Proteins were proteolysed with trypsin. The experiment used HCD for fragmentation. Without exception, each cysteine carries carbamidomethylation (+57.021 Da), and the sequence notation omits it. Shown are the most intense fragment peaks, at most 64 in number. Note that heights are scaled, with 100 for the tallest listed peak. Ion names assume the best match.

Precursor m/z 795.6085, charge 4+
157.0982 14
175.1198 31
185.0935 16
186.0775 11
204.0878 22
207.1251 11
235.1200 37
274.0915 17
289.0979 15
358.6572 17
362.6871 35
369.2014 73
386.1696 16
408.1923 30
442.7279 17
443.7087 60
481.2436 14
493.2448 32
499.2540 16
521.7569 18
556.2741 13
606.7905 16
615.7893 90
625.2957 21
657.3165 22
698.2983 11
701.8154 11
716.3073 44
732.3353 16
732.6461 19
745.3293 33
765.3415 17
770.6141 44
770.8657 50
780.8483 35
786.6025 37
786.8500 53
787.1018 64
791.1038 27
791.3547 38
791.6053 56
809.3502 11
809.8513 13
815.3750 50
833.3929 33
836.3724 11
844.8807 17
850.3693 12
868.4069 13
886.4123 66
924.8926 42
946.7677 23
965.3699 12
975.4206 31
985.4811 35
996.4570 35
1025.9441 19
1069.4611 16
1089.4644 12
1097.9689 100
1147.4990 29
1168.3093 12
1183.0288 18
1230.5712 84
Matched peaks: nothing assigned
Proposed peptide: none found
Neutral mass: 3178.405 Da